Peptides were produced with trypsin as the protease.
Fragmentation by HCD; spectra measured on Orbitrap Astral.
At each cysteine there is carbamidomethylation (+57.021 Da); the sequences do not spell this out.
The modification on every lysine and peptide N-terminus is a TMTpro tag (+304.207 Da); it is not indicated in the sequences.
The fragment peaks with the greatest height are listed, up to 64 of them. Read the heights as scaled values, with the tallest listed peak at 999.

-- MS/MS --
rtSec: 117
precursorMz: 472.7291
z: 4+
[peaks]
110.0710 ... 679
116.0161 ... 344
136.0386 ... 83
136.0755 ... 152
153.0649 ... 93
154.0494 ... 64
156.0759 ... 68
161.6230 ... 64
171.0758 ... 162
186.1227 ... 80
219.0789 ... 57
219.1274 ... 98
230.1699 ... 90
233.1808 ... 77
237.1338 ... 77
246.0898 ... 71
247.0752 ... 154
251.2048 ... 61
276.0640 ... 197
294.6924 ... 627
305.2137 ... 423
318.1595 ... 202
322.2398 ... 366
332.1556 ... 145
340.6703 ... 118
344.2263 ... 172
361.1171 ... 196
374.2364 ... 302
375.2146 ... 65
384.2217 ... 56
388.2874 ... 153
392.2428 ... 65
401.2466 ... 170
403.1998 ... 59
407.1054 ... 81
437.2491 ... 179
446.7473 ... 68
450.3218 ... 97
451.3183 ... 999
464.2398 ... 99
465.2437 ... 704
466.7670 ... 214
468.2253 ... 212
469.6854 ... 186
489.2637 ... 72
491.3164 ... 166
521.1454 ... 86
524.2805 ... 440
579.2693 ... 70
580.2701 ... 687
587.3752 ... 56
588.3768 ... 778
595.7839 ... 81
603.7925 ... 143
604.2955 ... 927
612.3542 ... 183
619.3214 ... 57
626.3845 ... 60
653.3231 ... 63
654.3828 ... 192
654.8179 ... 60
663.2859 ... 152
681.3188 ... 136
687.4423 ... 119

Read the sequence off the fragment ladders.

The precursor has m/z 472.7291 and charge 4+, which gives a neutral mass of 1886.887 Da.

y-ion ladder, read starting at the C-terminus, from H2O plus a proton (19.018):
y1 451.3183: +432.3005 = K(+304.21)
y2 588.3768: +137.0585 = H
y3 687.4423: +99.0655 = V
MH+ - last y ion: 1200.45 = an unassigned stretch

From a start of one proton (1.007), the b ions read from the N-terminal end:
b1 465.2437: +464.2364 = C(+57.02) with the terminal +304.21
b2 580.2701: +115.0264 = D
b3 681.3188: +101.0487 = T

Joining the ladders at b 681.3188 and y 687.4423: 520.14 = an unassigned stretch

That gives CDT<gap 520.14>VHK; these steps do not settle the rest.

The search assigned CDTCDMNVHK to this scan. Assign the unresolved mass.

- C[+57.0215]DMN: calculated 520.141, observed 520.14
Peptide mass: 1886.893 Da (calculated).

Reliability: 0.99
Peaks accounted for: 451.3183: y1; 604.2955: y7++; 588.3768: y2; 465.2437: b1; 580.2701: b2; 110.0710: Imm-H; 294.6924: y2++; 524.2805: y6++; 305.2137: tag ion; 466.7670: y5++; 468.2253: p-H2O++++; 276.0640: int(CD); 361.1171: int(DMN); 437.2491: a1; 344.2263: y3++; 401.2466: y4++; 247.0752: int(DM); 681.3188: b3; 687.4423: y3; 521.1454: int(CDMN); 407.1054: int(CDM); 595.7839: y7-NH3++; 237.1338: int(VH); 246.0898: int(MN); 653.3231: a3; 654.8179: y8++; 403.1998: y7+++; 219.0789: int(DM-CO)